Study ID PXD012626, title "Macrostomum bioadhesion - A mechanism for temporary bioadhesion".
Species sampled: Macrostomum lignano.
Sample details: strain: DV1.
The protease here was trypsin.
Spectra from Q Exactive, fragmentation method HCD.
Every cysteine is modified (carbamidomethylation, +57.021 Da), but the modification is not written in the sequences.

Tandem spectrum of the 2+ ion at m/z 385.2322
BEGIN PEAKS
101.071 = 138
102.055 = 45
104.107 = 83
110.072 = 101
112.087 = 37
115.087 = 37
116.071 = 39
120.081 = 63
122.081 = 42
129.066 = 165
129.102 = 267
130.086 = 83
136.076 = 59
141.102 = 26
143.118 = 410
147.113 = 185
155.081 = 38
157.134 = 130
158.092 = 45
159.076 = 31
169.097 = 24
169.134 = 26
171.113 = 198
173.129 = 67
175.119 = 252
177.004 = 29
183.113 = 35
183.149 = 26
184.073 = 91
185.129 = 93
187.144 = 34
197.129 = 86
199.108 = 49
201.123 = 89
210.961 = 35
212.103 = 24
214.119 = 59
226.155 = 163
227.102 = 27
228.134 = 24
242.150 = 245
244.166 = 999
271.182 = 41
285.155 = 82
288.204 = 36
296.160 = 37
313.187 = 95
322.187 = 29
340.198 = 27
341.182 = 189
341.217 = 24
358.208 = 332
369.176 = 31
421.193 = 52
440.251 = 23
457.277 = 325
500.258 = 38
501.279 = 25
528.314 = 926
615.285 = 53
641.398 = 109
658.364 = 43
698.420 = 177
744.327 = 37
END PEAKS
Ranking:
1) AGLAVNPK	confident
Chemical formula: C34H60N10O10
Precursor mass error: +0.6 ppm
Explained intensity: 74%
Residues whose order the peaks leave open: none
Explained peaks: a2 at 101.07, b2 at 129.07, y1-H2O at 129.10, y1-NH3 at 130.09, internal-GL-CO at 143.12, y1 at 147.11, internal-LA-CO at 157.13, internal-GL at 171.11, internal-LA at 185.13, internal-NP at 212.10, internal-VN at 214.12, y2-H2O at 226.16, b3 at 242.15, y2 at 244.17, internal-AVN at 285.16, b4 at 313.19, y3-H2O at 340.20, y3-NH3 at 341.18, internal-GLAV at 341.22, y3 at 358.21, y4-NH3 at 440.25, y4 at 457.28, y5 at 528.31, y6 at 641.40, y7 at 698.42